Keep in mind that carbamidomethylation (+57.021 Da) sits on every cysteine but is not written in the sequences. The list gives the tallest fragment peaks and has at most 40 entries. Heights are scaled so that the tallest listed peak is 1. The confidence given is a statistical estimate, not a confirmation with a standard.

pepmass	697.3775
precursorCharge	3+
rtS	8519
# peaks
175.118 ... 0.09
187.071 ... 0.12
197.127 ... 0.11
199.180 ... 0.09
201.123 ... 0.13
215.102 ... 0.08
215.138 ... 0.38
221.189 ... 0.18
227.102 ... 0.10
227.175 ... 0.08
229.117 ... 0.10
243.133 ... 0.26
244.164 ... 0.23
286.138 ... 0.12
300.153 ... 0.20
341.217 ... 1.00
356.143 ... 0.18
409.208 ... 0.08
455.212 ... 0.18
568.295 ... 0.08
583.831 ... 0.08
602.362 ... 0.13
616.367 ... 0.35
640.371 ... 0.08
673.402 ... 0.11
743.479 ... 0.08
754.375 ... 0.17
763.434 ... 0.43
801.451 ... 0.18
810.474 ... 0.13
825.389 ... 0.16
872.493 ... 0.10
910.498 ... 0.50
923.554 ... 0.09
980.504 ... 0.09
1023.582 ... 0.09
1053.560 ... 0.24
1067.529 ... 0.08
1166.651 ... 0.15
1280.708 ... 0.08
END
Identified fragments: 215.138 [a(2)], 243.133 [b(2)], 286.138 [internal GLD], 300.153 [internal LAD], 356.143 [internal PEE], 455.212 [internal PEEV], 568.295 [internal PEEVL], 616.367 [y(6)], 763.434 [y(7)], 910.498 [y(8)], 1023.582 [y(9)], 1067.529 [b(10)], 1280.708 [y(12)]
Proposed peptides: {"EIPEEVLADALFFGLDAIK": 0.90}
Modified residues: none | Calculated mass: 2089.0983 Da | Mass error: +5.9 ppm | Cleavages seen: 6 of 18 | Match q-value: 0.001 | Organism: Aquifex aeolicus | Measured neutral mass: 2089.111 Da | Order not shown by the fragments: E1-I2, P3-L7, A8-A10, G14-K19

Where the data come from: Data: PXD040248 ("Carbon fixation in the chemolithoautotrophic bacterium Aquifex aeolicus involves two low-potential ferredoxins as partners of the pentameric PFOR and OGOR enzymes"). The biological source of the sample is Aquifex aeolicus. Recorded for this sample: strain: VF5; material: cells; medium: SME mineral medium with thiosulfate under H2/CO2; time: late exponential phase; extract: total protein extract (5% SDS), S-Trap digestion. The sample was digested using trypsin. Acquisition: HCD on Q Exactive.